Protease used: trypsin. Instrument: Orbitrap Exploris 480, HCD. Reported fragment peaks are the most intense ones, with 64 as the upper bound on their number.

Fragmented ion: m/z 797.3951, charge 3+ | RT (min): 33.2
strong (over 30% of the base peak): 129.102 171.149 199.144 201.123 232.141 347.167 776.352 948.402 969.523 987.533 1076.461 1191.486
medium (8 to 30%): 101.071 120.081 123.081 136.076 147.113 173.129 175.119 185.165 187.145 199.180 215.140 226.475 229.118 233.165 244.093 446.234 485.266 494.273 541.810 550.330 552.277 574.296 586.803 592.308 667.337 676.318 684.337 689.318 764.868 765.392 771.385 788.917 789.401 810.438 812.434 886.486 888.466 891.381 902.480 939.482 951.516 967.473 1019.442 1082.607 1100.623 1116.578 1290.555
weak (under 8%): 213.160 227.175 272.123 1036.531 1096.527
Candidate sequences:
* VVITKDETTIVDGAGDSDQVN[Deamidated]GR, firm
PTMs: deamidation on N21
Formula: C98H164N28O41
Monoisotopic mass: 2389.1609 Da
Explained intensity: 65%
Protein match: Chaperonin GroEL (groL, A0A2A2UKJ4)
Location: 321-343
Taxon: Streptomyces albidoflavus
Residues whose order the peaks leave open: I3-T8
Annotation:
- immonium Q, 101.071
- a2, 171.149
- y1, 175.119
- VI-CO internal, 185.165
- IT-CO internal, 187.145
- b2, 199.144
- VI internal, 213.160
- IT internal, 215.140
- y2, 232.141
- DQ internal, 244.093
- VDG internal, 272.123
- y3, 347.167
- y4, 446.234
- b9-H2O++, 485.266
- b9++, 494.273
- b10-H2O++, 541.810
- y5, 574.296
- y6, 689.318
- y7, 776.352
- b8, 886.486
- y8, 891.381
- y9, 948.402
- b9-H2O, 969.523
- b9, 987.533
- y10, 1019.442
- y11, 1076.461
- b10-H2O, 1082.607
- y21++, 1096.527
- b10, 1100.623
- y12, 1191.486
- y13, 1290.555